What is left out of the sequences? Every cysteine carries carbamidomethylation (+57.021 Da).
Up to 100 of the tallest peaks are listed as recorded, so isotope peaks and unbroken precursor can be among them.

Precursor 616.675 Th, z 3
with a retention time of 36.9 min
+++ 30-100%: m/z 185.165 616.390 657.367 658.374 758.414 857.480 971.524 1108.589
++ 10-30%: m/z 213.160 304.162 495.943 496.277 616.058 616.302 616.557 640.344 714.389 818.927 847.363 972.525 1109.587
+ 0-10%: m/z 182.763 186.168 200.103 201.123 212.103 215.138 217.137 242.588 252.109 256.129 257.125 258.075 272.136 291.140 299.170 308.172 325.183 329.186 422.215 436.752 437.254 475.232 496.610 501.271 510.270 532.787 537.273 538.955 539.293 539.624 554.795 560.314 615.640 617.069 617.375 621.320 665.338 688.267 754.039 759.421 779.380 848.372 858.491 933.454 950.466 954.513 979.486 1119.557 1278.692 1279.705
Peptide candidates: {"VIGTAQGLHNVTPGTLNR": "high, 90%"}
Calculated mass: 1847.0013 Da | Backbone bonds with an ion: 8 of 17 | Source protein: Dynein heavy chain linker domain-containing protein (LMXM_07_0480, E9AL60) | Residues: 1764-1781 | Observed mass: 1847.003 Da | Order taken from the database: V1-I2, G3-Q6, G7-L8, G14-R18
Labelled peaks: 185.165 = a2, 186.168 = a2 M+1, 200.103 = internal-AQ, 201.123 = internal-VT, 213.160 = b2, 215.138 = internal-TL, 252.109 = internal-HN, 256.129 = internal-TPG, 257.125 = internal-AQG, 272.136 = y2-NH3, 299.170 = internal-QGL, 308.172 = internal-GLH, 329.186 = y6 2+, 422.215 = internal-GLHN, 554.795 = y10 2+, 560.314 = y5, 640.344 = y6-NH3, 657.367 = y6, 658.374 = y6 M+1, 758.414 = y7, 759.421 = y7 M+1, 857.480 = y8, 858.491 = y8 M+1, 971.524 = y9, 972.525 = y9 M+1, 1108.589 = y10, 1109.587 = y10 M+1, 1278.692 = y12, 1279.705 = y12 M+1

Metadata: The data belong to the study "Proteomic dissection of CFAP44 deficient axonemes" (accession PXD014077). The sample comes from Leishmania mexicana MHOM/GT/2001/U1103. Recorded for this sample: strain: MHOM/GT/2001/U1103 Cas9 T7; material: flagellar skeletons (axonemes) of promastigotes; genotype: parental (Cas9 T7); extract: detergent- and salt-insoluble flagellar skeleton fraction. The peptides result from digestion with trypsin. Data were collected with HCD fragmentation on Q Exactive.